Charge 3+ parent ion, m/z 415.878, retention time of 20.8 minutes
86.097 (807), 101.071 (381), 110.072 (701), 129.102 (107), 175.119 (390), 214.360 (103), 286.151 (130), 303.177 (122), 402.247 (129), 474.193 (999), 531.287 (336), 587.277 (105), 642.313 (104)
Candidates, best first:
- SRDDLQEVQR [very strong, 99%]
Elemental formula: C49H84N18O20
Calculated monoisotopic mass: 1244.6109 Da
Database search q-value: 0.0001
Measured neutral mass: 1244.612 Da
Residues the ladder does not order: S1-D4
Peak annotations: immonium L/I at 86.097, immonium Q at 101.071, y1 at 175.119, y2-NH3 at 286.151, y2 at 303.177, y3 at 402.247, b4 at 474.193, y4 at 531.287, b5 at 587.277, y5-NH3 at 642.313

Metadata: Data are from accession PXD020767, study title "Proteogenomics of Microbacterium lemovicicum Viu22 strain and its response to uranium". The sample was sourced from Microbacterium sp. LEw-1055. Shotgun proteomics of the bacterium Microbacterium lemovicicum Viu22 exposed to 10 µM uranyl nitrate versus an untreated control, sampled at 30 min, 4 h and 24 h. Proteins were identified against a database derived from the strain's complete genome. Proteins were digested with trypsin. Measurements were performed with Q Exactive HF as the instrument.